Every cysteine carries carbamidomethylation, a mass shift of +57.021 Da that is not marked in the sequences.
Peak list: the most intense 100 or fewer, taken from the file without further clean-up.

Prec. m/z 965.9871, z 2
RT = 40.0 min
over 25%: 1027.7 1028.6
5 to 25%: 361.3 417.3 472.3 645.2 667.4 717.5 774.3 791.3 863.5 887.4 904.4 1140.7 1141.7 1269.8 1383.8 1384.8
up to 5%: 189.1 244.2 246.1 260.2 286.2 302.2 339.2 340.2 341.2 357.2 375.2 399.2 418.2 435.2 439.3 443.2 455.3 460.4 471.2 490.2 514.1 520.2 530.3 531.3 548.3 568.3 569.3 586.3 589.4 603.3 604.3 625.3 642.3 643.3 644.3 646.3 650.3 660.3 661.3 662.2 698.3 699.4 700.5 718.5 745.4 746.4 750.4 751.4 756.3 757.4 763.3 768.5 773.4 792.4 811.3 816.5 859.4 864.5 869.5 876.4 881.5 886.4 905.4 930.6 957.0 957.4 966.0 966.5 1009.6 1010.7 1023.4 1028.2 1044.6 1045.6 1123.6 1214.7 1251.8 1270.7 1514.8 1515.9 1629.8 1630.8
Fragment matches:
  361.3 y3 +TIK
  460.4 y4 +V
  589.4 y5 +E
  717.5 y6 +Q
  816.5 y7 +V
  930.6 y8 +N
  1027.7 y9 +P
  1140.7 y10 +L
  1269.8 y11 +E
  1383.8 y12 +N
  1514.8 y13 +M
  1629.8 y14 +D
  189.1 b2 +MG
  302.2 b3 +L
  417.3 b4 +D
  548.3 b5 +M
  662.2 b6 +N
  791.3 b7 +E
  904.4 b8 +L
  699.4 y6-18
  1010.7 y9-17
  399.2 b4-18
  530.3 b5-18
  645.2 b6-17
  773.4 b7-18
  774.3 b7-17
  886.4 b8-18
  887.4 b8-17
  763.3 a7
  876.4 a8
  418.2 b4+i
  646.3 b6-17+i
  718.5 y6+i
  792.4 b7+i
  905.4 b8+i
  1141.7 y10+i
  1270.7 y11+i
  1384.8 y12+i
  1515.9 y13+i
  1630.8 y14+i
Matches:
1. MGLDMNELPNVQEVTIK [99%]
Elemental formula: C82H139N21O28S2 | Calculated mass: 1929.9540 Da | Bond coverage: 13 of 16 | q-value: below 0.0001 | Taxon: Nitrosopumilus maritimus | Order taken from the database: M1-G2, T15-K17

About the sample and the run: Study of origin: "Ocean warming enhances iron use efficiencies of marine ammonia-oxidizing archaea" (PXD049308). The specimen is from Nitrosopumilus maritimus SCM1. The enzyme used for digestion was trypsin. The data come from Orbitrap Fusion. Fragments were measured at unit resolution, so match them within 0.5 m/z.